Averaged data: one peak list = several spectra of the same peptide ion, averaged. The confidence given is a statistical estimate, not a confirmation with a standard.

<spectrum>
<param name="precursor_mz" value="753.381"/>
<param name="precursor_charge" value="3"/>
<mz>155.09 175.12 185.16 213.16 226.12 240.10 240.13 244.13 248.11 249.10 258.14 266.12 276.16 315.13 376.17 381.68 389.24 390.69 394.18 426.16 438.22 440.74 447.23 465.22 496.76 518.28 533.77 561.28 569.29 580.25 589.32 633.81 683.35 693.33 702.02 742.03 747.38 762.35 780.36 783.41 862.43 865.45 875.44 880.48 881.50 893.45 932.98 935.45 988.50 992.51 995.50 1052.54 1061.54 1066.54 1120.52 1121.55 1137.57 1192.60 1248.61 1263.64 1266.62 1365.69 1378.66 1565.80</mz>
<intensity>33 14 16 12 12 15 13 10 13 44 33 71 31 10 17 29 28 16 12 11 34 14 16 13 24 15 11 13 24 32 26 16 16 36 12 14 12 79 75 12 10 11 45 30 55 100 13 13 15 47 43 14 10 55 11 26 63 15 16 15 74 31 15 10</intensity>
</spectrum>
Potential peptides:
- HQQADLSLVEAADKYAELEK [99%]
Calculated mass: 2257.1226 Da
Explained intensity: 87%
Backbone bonds with an ion: 16 of 19
Protein match: Uncharacterized protein YibL (yibL, P0ADK8)
Species: Escherichia coli
Ion assignments: 185.16 [int LV-CO], 213.16 [int LV], 244.13 [int DK], 248.11 [b2-H2O], 249.10 [b2-NH3], 258.14 [y2-H2O], 266.12 [b2], 276.16 [y2], 315.13 [int QAD], 376.17 [b3-H2O], 381.68 [b7-H2O++], 389.24 [y3], 390.69 [b7++], 394.18 [b3], 438.22 [b8-H2O++], 440.74 [y7++], 447.23 [b8++], 465.22 [b4], 496.76 [b9++], 518.28 [y4], 533.77 [y9++], 561.28 [b10++], 569.29 [y10++], 580.25 [b5], 589.32 [y5], 633.81 [y11++], 683.35 [y12++], 693.33 [b6], 747.38 [parent-H2O+++], 762.35 [b7-H2O], 780.36 [b7], 783.41 [y14++], 865.45 [a8], 875.44 [b8-H2O], 880.48 [y7], 893.45 [b8], 932.98 [y17++], 935.45 [b17++], 988.50 [y18-NH3++], 992.51 [b9], 995.50 [y8], 1066.54 [y9], 1121.55 [b10], 1137.57 [y10], 1192.60 [b11], 1248.61 [y11-H2O], 1263.64 [b12], 1266.62 [y11], 1365.69 [y12], 1378.66 [b13], 1565.80 [y14]

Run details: This one is from Escherichia coli. The data were collected using HCD fragmentation.